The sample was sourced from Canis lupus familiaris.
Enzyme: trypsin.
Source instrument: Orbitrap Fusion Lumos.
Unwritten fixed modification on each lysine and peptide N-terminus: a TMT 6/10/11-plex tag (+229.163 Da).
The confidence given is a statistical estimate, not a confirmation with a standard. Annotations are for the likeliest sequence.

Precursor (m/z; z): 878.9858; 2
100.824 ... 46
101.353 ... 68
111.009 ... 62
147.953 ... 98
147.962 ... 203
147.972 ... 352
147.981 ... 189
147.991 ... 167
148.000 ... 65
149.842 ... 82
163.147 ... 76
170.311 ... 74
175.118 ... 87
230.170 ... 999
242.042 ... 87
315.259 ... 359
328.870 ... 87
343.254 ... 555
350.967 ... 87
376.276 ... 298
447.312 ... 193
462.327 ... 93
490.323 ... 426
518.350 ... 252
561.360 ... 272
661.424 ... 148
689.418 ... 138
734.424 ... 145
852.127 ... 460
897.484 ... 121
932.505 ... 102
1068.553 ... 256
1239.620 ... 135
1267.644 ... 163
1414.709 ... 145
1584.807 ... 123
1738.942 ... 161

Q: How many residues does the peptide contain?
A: 12 residues.

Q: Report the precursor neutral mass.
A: Evaluating 2 × (m/z − 1.00728) gives 1755.957 Da.

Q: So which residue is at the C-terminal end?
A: K (lysine).

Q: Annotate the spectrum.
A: 376.276 [y1 +K]; 447.312 [y2 +A]; 518.350 [y3 +A]; 734.424 [y5 +SE]; 897.484 [y6 +Y]; 1068.553 [y8 +GN]; 1267.644 [y10 +AQ]; 1414.709 [y11 +F]; 343.254 [b1 +L]; 490.323 [b2 +F]; 561.360 [b3 +A]; 689.418 [b4 +Q]; 1239.620 [b9]; 315.259 [a1]; 462.327 [a2]; 661.424 [a4]; 230.170 [cleaved tag]

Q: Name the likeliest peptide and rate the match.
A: LFAQGNYSEAAK 99%

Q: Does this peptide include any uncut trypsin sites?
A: No.

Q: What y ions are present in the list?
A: y1, y2, y3, y5, y6, y8, y10 and y11.

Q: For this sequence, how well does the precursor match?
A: Against the calculated m/z of 878.9853, the error is +0.5 ppm.

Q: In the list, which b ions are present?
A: b1, b2, b3, b4 and b9.